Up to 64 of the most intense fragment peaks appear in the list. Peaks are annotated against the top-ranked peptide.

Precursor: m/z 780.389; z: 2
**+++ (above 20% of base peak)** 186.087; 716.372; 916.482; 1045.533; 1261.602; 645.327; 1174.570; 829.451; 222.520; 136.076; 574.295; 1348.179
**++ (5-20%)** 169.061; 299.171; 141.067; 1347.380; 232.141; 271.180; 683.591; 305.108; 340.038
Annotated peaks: y4 (574.295), y5 (645.327), y6 (716.372), y7 (829.451), y8 (916.482), y9 (1045.533), y10 (1174.570), y11 (1261.602), b2 (186.087), b3 (299.171), b2-NH3 (169.061)
Plausible peptides:
1) ANLSEESLAANVE(+57.02)R, toss-up, 40%

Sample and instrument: The sample was prepared from Sordaria macrospora. Enzymatic digestion was performed using trypsin. Fragmentation: HCD; instrument: Q Exactive HF.